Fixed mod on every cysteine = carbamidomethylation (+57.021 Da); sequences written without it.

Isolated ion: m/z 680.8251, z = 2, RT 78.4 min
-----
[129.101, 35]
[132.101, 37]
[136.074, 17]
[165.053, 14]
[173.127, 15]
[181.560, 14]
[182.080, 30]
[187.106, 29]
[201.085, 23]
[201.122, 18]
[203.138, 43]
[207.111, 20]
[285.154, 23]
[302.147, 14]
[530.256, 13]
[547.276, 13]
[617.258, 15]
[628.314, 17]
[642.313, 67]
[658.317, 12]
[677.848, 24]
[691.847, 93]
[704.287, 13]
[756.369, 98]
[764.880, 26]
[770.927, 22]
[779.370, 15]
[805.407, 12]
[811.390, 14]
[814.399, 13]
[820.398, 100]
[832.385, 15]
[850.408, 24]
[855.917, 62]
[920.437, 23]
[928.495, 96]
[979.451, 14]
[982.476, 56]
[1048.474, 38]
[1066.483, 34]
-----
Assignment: SFKPDFGAESIY
Reliability: 90%
Also possible: none close
PTMs: none | Molecular formula: C64H89N13O20 | Precursor mass error: +0.7 ppm | Matched intensity: 15% | Bond coverage: 5 of 11 | Source protein: Coatomer subunit beta' (COPB2, P35606) | Protein positions: 423-434 | Neutral mass: 1359.636 Da | Termini: one end was not made by the enzyme | Stretches of unproven order: S1-G7
Peak identities: imm(Y) = 136.074, y1 = 182.080, a2 = 207.111, b7 = 779.370, b8 = 850.408, b9 = 979.451, b10-18 = 1048.474, b10 = 1066.483

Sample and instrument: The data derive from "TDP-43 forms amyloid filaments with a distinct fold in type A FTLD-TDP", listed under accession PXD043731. The sample under study is from Homo sapiens. The sample was digested using chymotrypsin. The instrument in this experiment was Orbitrap Eclipse; ions were fragmented by HCD.